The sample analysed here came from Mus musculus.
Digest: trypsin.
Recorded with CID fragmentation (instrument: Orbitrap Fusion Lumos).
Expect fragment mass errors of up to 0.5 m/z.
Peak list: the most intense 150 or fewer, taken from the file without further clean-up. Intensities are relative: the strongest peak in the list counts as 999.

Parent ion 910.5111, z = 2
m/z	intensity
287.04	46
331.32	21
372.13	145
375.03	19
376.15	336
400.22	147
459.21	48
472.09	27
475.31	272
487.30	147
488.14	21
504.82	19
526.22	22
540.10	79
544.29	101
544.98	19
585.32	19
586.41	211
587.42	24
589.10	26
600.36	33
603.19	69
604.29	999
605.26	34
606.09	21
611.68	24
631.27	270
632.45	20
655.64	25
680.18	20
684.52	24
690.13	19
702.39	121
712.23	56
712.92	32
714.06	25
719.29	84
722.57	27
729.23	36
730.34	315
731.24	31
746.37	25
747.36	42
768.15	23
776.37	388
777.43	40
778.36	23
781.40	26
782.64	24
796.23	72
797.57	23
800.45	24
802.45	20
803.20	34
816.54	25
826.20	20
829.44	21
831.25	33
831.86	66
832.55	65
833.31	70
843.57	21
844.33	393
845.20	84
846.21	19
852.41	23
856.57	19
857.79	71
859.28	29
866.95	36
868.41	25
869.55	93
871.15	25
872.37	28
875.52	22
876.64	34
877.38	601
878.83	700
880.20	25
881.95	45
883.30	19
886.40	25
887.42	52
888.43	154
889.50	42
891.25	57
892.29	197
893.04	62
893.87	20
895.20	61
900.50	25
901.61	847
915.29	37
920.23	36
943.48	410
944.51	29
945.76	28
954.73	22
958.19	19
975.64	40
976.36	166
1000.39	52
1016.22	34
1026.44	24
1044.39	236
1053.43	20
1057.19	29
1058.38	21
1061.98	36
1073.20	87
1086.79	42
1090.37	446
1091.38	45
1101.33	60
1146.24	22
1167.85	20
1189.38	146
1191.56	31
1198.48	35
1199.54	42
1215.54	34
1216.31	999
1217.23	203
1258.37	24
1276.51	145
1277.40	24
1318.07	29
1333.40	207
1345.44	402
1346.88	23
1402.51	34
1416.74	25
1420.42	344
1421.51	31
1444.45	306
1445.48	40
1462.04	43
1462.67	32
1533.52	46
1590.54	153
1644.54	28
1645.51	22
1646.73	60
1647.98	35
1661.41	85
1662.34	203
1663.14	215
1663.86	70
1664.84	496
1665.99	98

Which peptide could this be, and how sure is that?
[TMT6plex]-GISGSVNVTGDEVK[TMT6plex] (99%)

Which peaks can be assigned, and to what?
y1 at 376.15 | y2 at 475.31 | y3 at 604.29 | y4 at 719.29 | y5 at 776.37 | y6 at 877.38 | y7 at 976.36 | y8 at 1090.37 | y9 at 1189.38 | y10 at 1276.51 | y11 at 1333.40 | y12 at 1420.42 | b1 at 287.04 | b2 at 400.22 | b3 at 487.30 | b4 at 544.29 | b5 at 631.27 | b6 at 730.34 | b7 at 844.33 | b8 at 943.48 | b9 at 1044.39 | b10 at 1101.33 | b11 at 1216.31 | b12 at 1345.44 | b13 at 1444.45 | y12-H2O at 1402.51 | b4-H2O at 526.22 | b6-H2O at 712.23 | b9-H2O at 1026.44 | b11-H2O at 1198.48 | b11-NH3 at 1199.54 | a2 at 372.13 | a3 at 459.21 | a5 at 603.19 | y9-H2O^2 or y3-H2O at 586.41 | a6 or y4-NH3 at 702.39 | p-H2O^2 at 901.61 | b3 isotope at 488.14 | y3 isotope at 605.26 | b5 isotope at 632.45 | b6 isotope at 731.24 | y5 isotope at 777.43 | b7 isotope at 845.20 | b8 isotope at 944.51 | y8 isotope at 1091.38 | b11 isotope at 1217.23 | y10 isotope at 1277.40 | y12 isotope at 1421.51 | b13 isotope at 1445.48

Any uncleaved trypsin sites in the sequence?
There are none.

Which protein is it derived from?
Fructose-1,6-bisphosphatase isozyme 2 (Fbp2, P70695), residues 59 to 72.

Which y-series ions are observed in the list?
y1, y2, y3, y4, y5, y6, y7, y8, y9, y10, y11 and y12.